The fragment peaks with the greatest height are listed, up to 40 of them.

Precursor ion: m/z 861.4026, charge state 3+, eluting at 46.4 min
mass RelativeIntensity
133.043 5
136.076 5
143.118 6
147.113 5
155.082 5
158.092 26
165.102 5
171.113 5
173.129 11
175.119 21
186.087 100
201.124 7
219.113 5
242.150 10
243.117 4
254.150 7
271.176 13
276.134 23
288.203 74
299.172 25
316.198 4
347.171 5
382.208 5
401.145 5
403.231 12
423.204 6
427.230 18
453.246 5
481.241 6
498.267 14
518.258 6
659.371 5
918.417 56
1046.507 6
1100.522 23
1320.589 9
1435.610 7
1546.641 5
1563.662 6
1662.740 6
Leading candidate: (+57.02)-AGLQAFFQVQDC(+57.02)NKPSSEDDIR (confidence 75%); or other (confidence 25%)
Neutral mass: 2581.186 Da
Peak labels: imm(C(cam)) at 133.043 | internal GL-CO at 143.118 | a2 at 158.092 | internal GL at 171.113 | y1 at 175.119 | b2 at 186.087 | internal AF at 219.113 | internal LQ at 242.150 | a3 at 271.176 | internal FQ at 276.134 | y2 at 288.203 | b3 at 299.172 | internal QAF at 347.171 | y3 at 403.231 | internal FFQ at 423.204 | b4 at 427.230 | b5-NH3 at 481.241 | b5 at 498.267 | y4 at 518.258 | y8 at 918.417 | y9 at 1046.507 | y11 at 1320.589 | y12 at 1435.610 | y13-NH3 at 1546.641 | y13 at 1563.662 | y14 at 1662.740

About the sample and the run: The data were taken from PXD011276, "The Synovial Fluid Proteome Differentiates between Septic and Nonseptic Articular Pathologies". Sample: Equus caballus. Recorded for this sample: material: synovial fluid; health: osteochondrosis; extract: ProteoMiner low-abundance protein enrichment, on-bead tryptic digest. Protein digestion was performed with trypsin. Instrument | Q Exactive.